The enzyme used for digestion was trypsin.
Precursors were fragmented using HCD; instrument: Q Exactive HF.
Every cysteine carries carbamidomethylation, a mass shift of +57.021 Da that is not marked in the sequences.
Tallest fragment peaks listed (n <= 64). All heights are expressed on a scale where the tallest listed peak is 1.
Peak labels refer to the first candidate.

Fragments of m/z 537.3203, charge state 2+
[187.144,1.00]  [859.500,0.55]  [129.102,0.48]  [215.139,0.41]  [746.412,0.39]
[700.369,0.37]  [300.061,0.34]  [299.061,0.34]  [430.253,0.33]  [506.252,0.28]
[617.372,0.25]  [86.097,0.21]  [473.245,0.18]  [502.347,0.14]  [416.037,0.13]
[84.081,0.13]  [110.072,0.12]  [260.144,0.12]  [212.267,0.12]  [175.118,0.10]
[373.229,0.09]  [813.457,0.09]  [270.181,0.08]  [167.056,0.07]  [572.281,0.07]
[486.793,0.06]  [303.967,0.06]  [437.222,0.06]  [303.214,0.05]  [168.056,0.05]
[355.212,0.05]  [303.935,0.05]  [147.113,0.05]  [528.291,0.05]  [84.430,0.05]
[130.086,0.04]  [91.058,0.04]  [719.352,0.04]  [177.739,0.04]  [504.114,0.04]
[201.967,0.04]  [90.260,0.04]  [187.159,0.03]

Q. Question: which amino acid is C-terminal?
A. Arginine, R.

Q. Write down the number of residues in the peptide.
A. 9 residues long.

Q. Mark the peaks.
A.
| m/z | ion |
|---|---|
| 175.12 | y1 +R |
| 303.21 | y2 +K |
| 502.35 | y4 +AK |
| 617.37 | y5 +D |
| 746.41 | y6 +E |
| 859.50 | y7 +I |
| 430.25 | y7 2+ |
| 486.79 | y8 2+ +I |
| 215.14 | b2 +TI |
| 187.14 | a2 |
| 84.08 | immonium K-NH3 |
| 86.10 | immonium L/I |

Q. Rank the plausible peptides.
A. TIIEDAKKR
Confidence: firm, 99%